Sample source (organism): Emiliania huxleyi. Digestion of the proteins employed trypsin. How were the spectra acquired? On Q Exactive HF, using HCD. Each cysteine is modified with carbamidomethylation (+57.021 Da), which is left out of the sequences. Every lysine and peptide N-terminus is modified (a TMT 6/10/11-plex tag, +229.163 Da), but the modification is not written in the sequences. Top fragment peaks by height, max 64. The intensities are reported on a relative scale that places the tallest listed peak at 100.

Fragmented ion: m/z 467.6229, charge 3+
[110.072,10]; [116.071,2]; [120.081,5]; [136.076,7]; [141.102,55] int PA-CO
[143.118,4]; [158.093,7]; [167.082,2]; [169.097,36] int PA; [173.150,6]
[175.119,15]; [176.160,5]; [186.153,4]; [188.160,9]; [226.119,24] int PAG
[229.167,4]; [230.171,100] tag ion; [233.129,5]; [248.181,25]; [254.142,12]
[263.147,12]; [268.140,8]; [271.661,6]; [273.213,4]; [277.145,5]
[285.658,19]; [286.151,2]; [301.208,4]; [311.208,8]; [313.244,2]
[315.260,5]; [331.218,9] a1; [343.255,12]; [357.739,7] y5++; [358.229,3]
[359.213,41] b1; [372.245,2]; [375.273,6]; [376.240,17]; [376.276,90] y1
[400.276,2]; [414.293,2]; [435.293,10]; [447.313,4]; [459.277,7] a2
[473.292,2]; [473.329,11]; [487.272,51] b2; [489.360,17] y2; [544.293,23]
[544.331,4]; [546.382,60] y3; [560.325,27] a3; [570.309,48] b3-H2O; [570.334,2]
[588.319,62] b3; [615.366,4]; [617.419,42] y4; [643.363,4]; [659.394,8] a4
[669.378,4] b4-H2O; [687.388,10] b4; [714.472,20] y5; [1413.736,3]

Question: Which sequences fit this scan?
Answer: EQTVPAGLK (high)

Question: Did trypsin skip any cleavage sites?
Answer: There are none.

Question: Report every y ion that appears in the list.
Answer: y1, y2, y3, y4 and y5.